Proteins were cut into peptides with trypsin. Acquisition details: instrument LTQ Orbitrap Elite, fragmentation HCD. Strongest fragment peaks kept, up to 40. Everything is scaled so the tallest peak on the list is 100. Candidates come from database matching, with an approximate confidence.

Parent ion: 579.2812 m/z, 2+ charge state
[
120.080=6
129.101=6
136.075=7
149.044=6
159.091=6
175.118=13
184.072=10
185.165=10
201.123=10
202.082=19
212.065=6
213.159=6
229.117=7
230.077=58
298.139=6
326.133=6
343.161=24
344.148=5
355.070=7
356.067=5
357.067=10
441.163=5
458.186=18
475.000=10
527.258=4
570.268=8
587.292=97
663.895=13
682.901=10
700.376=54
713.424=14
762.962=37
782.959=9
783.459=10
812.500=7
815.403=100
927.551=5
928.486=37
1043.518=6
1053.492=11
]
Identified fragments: 175.118: y1+ +R | 587.292: y4+ +PWE | 700.376: y5+ +L | 815.403: y6+ +D | 928.486: y7+ +I | 1043.518: y8+ +D | 230.077: b2+ +ND | 343.161: b3+ +I | 458.186: b4+ +D | 212.065: b2-H2O+ | 326.133: b3-NH3+ | 441.163: b4-NH3+ | 202.082: a2+ | 201.123: int DI-CO | 229.117: int DI | 159.091: immonium W
Possible identities: {"NDIDLPWER": 0.99}
Chemical formula: C51H76N14O17; Mass error: -3.0 ppm; Bond coverage: 6 of 8; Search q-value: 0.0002; Residues the ladder does not order: P6-E8